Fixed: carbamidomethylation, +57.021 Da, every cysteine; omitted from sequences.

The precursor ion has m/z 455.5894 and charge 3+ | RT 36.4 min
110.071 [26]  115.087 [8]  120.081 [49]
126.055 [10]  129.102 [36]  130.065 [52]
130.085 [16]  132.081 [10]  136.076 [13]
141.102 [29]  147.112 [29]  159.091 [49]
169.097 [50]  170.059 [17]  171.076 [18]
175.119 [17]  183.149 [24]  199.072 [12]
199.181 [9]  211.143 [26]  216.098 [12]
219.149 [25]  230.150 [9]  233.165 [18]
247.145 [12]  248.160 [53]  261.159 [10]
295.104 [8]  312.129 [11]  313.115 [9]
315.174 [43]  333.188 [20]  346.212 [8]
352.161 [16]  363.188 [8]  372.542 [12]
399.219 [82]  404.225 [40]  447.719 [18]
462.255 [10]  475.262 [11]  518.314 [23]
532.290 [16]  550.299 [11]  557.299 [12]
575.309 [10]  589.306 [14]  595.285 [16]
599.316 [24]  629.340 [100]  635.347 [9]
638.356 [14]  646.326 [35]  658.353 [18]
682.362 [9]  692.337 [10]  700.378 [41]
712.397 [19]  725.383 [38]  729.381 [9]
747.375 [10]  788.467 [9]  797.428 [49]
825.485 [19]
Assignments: y_1 147.112 | y_2 248.160 | y_3 363.188 | y_4 462.255 | y_5 599.316 | y_6 712.397 | y_7 825.485 | y_9 2+ 518.314 | b_2 216.098 | y_1-H2O 129.102 | y_1-NH3 130.085 | y_2-H2O 230.150 | b_2-NH3 199.072 | b_3-H2O 312.129 | b_3-NH3 313.115 | b_6-H2O 635.347 | b_10-H2O 2+ 550.299 | internal HVD 352.161 | immonium H 110.071
Proposed peptide: QSNPLLIHVDTK
Certainty: confident, 99%
Calculated monoisotopic mass: 1363.7460 Da
Precursor error: +0.3 ppm
Measured neutral mass: 1363.746 Da
Likely also present: VFTSWTGGGAAASR (3+, m/z 456.56): y_1 175.119 | b_2 247.145 | y_3 333.188 | y_4 404.225 | y_5 475.262 | y_7 589.306 | y_8 646.326 | y_9 747.375

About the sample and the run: The study's record names Homo sapiens and Mus musculus. Sample details: strain: C57BL/6; material: cerebellum; genotype: wild type; extract: whole tissue lysate (8 M urea); method: Orbitrap Exploris 480. Digested with trypsin. Fragmentation: HCD.